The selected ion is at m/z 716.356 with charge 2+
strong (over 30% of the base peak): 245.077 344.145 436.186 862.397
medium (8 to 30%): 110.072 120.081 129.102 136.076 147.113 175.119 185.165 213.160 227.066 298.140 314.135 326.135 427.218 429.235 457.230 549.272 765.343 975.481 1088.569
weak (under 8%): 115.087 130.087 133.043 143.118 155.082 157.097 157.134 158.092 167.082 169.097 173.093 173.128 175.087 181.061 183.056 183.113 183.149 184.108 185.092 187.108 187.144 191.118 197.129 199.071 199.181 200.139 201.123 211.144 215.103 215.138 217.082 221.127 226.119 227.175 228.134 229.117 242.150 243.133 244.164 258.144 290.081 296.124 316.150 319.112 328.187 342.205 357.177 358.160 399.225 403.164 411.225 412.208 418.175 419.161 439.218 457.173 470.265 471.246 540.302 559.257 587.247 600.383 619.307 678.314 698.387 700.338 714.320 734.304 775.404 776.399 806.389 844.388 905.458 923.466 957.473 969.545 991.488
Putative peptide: EDVILPSEIC(cam)EK
Confidence in the match: confident
Other candidates: nothing close
Modified residues: carbamidomethylation on C10 | Formula: C61H102N14O23S | Explained intensity: 69%
Matched peaks: y1-H2O at 129.10, y1-NH3 at 130.09, immonium C(cam) at 133.04, y1 at 147.11, int(PS-CO) at 157.10, int(PS-H2O) at 167.08, int(LP-CO) at 183.15, int(PS) at 185.09, int(VI-CO) at 185.17, int(DV-CO) at 187.11, int(IL-CO) at 199.18, int(LP) at 211.14, int(VI) at 213.16, int(DV) at 215.10, int(EI-CO) at 215.14, a2 at 217.08, b2-H2O at 227.07, int(IL) at 227.18, int(EI) at 243.13, b2 at 245.08, y2-H2O at 258.14, int(C(cam)E) at 290.08, int(PSE-H2O) at 296.12, int(PSE) at 314.14, a3 at 316.15, b3-H2O at 326.14, int(DVI) at 328.19, b3 at 344.15, int(EIC(cam)) at 403.16, y3-H2O at 418.18, y3-NH3 at 419.16, int(LPSE) at 427.22, a4 at 429.24, y3 at 436.19, b4-H2O at 439.22, b4 at 457.23, y4 at 549.27, int(PSEIC(cam)) at 587.25, y5 at 678.31, y6 at 765.34, y7-H2O at 844.39, y7 at 862.40, y8-H2O at 957.47, y8 at 975.48, y9 at 1088.57

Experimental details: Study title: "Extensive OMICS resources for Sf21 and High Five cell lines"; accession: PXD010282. The study's record names Spodoptera frugiperda and Trichoplusia ni. Sample details: strain: Sf21; material: cells; extract: tryptic peptides, high pH reversed-phase prefractionated; method: MaxQuant Andromeda peak list, HCD FTMS. The digest was prepared with trypsin. Fragments with a clear isotope pattern were recalculated as singly charged ions.